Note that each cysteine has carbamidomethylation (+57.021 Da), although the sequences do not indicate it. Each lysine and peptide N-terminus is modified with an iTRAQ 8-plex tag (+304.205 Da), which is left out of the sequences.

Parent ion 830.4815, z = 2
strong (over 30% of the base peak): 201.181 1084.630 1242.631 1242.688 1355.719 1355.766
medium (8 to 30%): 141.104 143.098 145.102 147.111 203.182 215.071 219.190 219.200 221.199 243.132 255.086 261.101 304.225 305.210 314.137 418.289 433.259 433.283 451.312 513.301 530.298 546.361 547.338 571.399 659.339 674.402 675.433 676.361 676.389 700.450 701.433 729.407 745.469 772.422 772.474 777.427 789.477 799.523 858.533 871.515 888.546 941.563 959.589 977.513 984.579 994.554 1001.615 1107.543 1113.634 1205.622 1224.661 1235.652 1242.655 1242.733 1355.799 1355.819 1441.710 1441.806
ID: LEELVLENAGLR [secure]
Formula: C66[13C]7H126N19[15N]O23; Precursor mass error: -1.5 ppm; Share of listed intensity explained: 25%; Cleavages seen: 7 of 11
Fragment matches: cleaved tag = 305.210 | b1 = 418.289 | y5 = 530.298 | b2 = 547.338 | y6 = 659.339 | b3 = 676.389 | y7 = 772.422 | b4 = 789.477 | y8 = 871.515 | b5 = 888.546 | y9 = 984.579 | b6 = 1001.615 | y10 = 1113.634 | y11-H2O = 1224.661 | y11 = 1242.655 | b10-NH3 = 1355.719

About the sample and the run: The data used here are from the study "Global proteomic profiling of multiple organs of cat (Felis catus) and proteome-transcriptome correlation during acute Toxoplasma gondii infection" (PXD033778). This sample is of Felis catus origin. Sample details: time: 7 days post-infection. The enzyme used for digestion was trypsin. MS instrument: TripleTOF 5600.